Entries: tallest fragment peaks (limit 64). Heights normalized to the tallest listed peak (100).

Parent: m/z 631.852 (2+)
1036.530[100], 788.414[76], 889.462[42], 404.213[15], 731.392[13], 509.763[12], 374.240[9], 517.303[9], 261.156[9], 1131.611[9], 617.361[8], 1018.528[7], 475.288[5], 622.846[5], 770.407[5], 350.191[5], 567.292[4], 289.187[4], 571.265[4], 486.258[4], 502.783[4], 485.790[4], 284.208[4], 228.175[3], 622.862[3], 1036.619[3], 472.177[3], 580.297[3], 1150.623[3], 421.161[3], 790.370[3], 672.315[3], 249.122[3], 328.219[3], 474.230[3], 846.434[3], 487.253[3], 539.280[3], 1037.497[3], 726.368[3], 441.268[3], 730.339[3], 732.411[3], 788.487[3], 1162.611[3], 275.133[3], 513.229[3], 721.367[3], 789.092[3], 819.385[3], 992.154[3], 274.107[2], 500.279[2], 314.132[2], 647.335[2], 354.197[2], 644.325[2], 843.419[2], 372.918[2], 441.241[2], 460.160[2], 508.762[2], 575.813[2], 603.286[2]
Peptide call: LLFTGDVIDAAK
How sure: 99%
Mods: none
Monoisotopic mass: 1261.6918 Da
Backbone bonds with an ion: 7 of 11
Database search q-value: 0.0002
From protein: 3-hydroxybutyryl-CoA dehydratase (CCNA_02658, A0A0H3CCN9)
Specificity: one end was not made by the enzyme
Order not shown by the fragments: V7-I8, A10-K12
Annotated peaks: 1036.530 -> y_10, 788.414 -> y_8, 889.462 -> y_9, 404.213 -> y_4, 731.392 -> y_7, 509.763 -> y_10-18(2+), 374.240 -> b_3, 1131.611 -> y_11-18, 1018.528 -> y_10-18, 475.288 -> b_4, 622.846 -> precursor-18(2+), 770.407 -> y_8-18, 289.187 -> y_3, 249.122 -> int(FT), 647.335 -> b_6

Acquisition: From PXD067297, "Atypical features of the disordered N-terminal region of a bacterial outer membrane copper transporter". Organism: Caulobacter vibrioides NA1000. Protein digestion was performed with trypsin. What were the spectra measured on? timsTOF Pro.